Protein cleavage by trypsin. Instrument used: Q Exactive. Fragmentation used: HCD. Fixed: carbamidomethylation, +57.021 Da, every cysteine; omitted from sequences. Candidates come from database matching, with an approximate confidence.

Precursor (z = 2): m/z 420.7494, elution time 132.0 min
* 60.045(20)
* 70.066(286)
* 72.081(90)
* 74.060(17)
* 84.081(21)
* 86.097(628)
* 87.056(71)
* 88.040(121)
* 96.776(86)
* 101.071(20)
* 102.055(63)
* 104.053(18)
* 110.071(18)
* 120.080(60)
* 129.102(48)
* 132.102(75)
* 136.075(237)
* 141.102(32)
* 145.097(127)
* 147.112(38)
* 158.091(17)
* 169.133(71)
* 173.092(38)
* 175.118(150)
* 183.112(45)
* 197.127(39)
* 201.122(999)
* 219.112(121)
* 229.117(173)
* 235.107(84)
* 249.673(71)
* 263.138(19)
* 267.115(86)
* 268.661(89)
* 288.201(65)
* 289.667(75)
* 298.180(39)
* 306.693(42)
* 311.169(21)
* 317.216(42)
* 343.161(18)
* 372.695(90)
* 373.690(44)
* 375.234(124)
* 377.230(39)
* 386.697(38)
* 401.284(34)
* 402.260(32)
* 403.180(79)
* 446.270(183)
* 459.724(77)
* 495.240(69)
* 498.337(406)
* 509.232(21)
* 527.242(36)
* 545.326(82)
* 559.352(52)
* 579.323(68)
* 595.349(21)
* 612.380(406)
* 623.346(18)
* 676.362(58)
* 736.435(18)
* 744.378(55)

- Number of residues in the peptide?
  Length: 7 residues.

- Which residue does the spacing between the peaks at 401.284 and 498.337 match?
  Measured gap 97.053 versus residue mass 97.053: a match to proline (P).

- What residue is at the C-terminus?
  Arginine, R.

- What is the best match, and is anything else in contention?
  DINPLLR
Assignment confidence: 98%

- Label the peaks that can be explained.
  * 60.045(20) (none)
* 70.066(286) (imm P)
* 72.081(90) (none)
* 74.060(17) (none)
* 84.081(21) (none)
* 86.097(628) (imm L/I)
* 87.056(71) (imm N)
* 88.040(121) (a1)
* 96.776(86) (none)
* 101.071(20) (none)
* 102.055(63) (none)
* 104.053(18) (none)
* 110.071(18) (none)
* 120.080(60) (none)
* 129.102(48) (none)
* 132.102(75) (none)
* 136.075(237) (none)
* 141.102(32) (none)
* 145.097(127) (none)
* 147.112(38) (none)
* 158.091(17) (y1-17)
* 169.133(71) (none)
* 173.092(38) (none)
* 175.118(150) (y1)
* 183.112(45) (none)
* 197.127(39) (none)
* 201.122(999) (a2)
* 219.112(121) (none)
* 229.117(173) (b2)
* 235.107(84) (none)
* 249.673(71) (y4^2)
* 263.138(19) (none)
* 267.115(86) (none)
* 268.661(89) (none)
* 288.201(65) (y2)
* 289.667(75) (none)
* 298.180(39) (y5-17^2)
* 306.693(42) (y5^2)
* 311.169(21) (none)
* 317.216(42) (none)
* 343.161(18) (b3)
* 372.695(90) (none)
* 373.690(44) (none)
* 375.234(124) (none)
* 377.230(39) (none)
* 386.697(38) (none)
* 401.284(34) (y3)
* 402.260(32) (none)
* 403.180(79) (none)
* 446.270(183) (none)
* 459.724(77) (none)
* 495.240(69) (none)
* 498.337(406) (y4)
* 509.232(21) (none)
* 527.242(36) (none)
* 545.326(82) (none)
* 559.352(52) (none)
* 579.323(68) (none)
* 595.349(21) (y5-17)
* 612.380(406) (y5)
* 623.346(18) (none)
* 676.362(58) (none)
* 736.435(18) (none)
* 744.378(55) (none)

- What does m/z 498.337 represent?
  Ion y4 is the peak at m/z 498.337: the last 4 residues (PLLR), charge 1+.

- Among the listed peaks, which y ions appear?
  y1, y2, y3, y4 and y5.

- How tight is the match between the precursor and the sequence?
  Calculation gives m/z 420.7505, hence an error of -2.7 ppm.

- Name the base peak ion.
  The peak at m/z 201.122 is the ion a2, which here means the first 2 residues (DI), charge 1+, minus CO.